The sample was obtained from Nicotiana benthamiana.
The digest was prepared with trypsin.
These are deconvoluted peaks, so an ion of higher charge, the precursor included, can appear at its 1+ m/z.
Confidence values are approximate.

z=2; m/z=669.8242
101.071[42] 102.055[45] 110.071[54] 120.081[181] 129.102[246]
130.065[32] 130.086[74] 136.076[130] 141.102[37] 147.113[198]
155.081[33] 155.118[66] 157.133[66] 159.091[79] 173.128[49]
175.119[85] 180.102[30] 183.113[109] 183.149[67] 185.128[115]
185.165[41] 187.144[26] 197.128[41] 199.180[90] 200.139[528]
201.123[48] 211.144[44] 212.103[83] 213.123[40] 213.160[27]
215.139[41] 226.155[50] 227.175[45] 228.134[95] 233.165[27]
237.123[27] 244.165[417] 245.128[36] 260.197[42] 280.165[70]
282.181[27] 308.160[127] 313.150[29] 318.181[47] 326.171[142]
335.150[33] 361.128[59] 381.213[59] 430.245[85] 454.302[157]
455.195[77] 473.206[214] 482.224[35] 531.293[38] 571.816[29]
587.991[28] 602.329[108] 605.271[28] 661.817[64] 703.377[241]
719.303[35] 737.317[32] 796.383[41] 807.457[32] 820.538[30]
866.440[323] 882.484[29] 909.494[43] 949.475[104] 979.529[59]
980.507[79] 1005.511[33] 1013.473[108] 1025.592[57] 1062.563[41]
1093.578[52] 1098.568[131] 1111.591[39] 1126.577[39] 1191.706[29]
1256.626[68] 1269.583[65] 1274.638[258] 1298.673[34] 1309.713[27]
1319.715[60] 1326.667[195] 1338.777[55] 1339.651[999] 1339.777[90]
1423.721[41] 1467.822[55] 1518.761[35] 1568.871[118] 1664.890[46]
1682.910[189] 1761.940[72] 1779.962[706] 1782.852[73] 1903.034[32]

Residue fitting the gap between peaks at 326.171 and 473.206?
The distance between the peaks is 147.035, which fits the residue mass of methionine (M) with oxidation, 147.035.

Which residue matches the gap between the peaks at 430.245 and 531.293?
The match is threonine (T): gap 101.048, residue mass 101.048.

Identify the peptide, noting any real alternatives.
(pyro)-QTLM(ox)YTATWPK
Match confidence: high, 99%

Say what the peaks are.
* 101.07 = Q immonium
* 129.10 = y(1)-H2O
* 130.09 = y(1)-NH3
* 136.08 = Y immonium
* 147.11 = y(1)
* 159.09 = W immonium
* 226.16 = y(2)-H2O
* 244.17 = y(2)
* 308.16 = b(3)-H2O
* 326.17 = b(3)
* 430.25 = y(3)
* 455.20 = b(4)-H2O
* 473.21 = b(4)
* 531.29 = y(4)
* 602.33 = y(5)
* 703.38 = y(6)
* 719.30 = b(6)-H2O
* 737.32 = b(6)
* 866.44 = y(7)
* 949.48 = y(8)-CH4SO
* 1013.47 = y(8)
* 1062.56 = y(9)-CH4SO

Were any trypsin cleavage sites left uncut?
Missed cleavages: none.

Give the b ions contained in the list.
b3, b4 and b6.

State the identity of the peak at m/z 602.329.
For m/z 602.329, the assignment is y(5): the last 5 residues (ATWPK), charge 1+.

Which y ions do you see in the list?
y1, y2, y3, y4, y5, y6, y7 and y8.